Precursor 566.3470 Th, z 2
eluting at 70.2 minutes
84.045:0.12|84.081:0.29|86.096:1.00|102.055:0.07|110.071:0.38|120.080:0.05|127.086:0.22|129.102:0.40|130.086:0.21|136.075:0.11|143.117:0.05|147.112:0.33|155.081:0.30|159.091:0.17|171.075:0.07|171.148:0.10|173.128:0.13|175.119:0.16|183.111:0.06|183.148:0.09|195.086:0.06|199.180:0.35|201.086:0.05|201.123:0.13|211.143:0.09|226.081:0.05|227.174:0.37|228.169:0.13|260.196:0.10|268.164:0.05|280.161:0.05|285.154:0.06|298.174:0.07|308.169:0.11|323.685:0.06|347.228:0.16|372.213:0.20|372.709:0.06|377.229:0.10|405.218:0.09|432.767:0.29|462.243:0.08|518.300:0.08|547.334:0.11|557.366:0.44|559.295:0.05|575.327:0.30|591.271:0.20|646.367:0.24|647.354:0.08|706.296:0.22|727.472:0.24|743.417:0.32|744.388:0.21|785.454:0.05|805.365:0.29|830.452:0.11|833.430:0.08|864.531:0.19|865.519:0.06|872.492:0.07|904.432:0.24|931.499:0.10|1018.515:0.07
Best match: GPLHGIPISLK
Probability: 0.99
Mods: none; Elemental formula: C53H90N14O13; Calculated mass: 1130.6812 Da; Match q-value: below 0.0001; Observed mass: 1130.679 Da
Fragment annotation: immonium L/I 86.10, y5 557.37, y1-H2O 129.10, immonium H 110.07, y1 147.11, b6 575.33, b2 155.08, y8²⁺ 432.77, immonium K-NH3 84.08, y7 727.47, a2 127.09, y1-NH3 130.09, y8 864.53, y3 347.23, int. IS 201.12, int. IS-CO 173.13, a6 547.33, int. LHG 308.17, y2 260.20, a4 377.23, b4 405.22, int. PL-CO 183.15, int. PL 211.14, b5 462.24, int. PIS 298.17, b9 872.49, int. HG 195.09, int. IS-H2O 183.11, b8 785.45, b3 268.16
Probable second peptide in the scan: LLVVDAETDR [z=2] - y1 175.12, b2 227.17, y5 591.27, y6 706.30, y7 805.37, y8 904.43

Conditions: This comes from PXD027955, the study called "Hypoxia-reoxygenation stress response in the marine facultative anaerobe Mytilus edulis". The sample material stems from Mytilus edulis. Recorded for this sample: material: digestive gland mitochondria; extract: phosphoprotein enrichment; treatment: hypoxia-reoxygenation (10 min anoxia, 15 min reoxygenation). The digest was prepared with trypsin. Mass spectrometer: Q Exactive.